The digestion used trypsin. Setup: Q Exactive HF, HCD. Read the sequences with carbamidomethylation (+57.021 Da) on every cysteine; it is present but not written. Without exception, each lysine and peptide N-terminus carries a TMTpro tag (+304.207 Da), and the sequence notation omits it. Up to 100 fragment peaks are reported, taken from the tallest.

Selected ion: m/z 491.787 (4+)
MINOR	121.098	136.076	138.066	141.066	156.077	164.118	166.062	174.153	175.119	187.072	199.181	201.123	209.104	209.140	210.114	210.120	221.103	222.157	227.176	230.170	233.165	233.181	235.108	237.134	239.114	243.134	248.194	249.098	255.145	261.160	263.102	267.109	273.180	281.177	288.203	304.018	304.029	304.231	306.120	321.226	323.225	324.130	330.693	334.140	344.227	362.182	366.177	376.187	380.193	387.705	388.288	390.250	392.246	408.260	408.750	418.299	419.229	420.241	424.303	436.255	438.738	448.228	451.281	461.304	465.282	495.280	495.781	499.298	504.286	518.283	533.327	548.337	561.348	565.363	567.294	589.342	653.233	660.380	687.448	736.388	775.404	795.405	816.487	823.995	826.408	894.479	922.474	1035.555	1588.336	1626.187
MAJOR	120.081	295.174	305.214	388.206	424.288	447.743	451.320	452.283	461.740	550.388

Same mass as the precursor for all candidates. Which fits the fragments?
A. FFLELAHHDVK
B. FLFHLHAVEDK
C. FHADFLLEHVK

Candidate C.

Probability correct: 0.99
What each peak is:
- 451.320: y1+
- 550.388: y2+
- 687.448: y3+
- 344.227: y3++
- 816.487: y4+
- 408.750: y4++
- 452.283: b1+
- 589.342: b2+
- 295.174: b2++
- 660.380: b3+
- 330.693: b3++
- 775.404: b4+
- 388.206: b4++
- 922.474: b5+
- 461.740: b5++
- 1035.555: b6+
- 518.283: b6++
- 424.288: a1+
- 561.348: a2+
- 894.479: a5+
- 187.072: internal AD
- 199.181: internal LL-CO
- 209.104: internal HA
- 209.140: internal HV-CO
- 227.176: internal LL
- 233.165: internal FL-CO
- 235.108: internal DF-CO
- 237.134: internal HV
- 239.114: internal EH-CO
- 243.134: internal LE
- 249.098: internal EH-H2O
- 261.160: internal FL
- 263.102: internal DF
- 267.109: internal EH
- 324.130: internal HAD
- 334.140: internal ADF
- 362.182: internal LEH-H2O
- 366.177: internal EHV
- 376.187: internal DFL
- 380.193: internal LEH
- 120.081: Imm-F
- 305.214: tag ion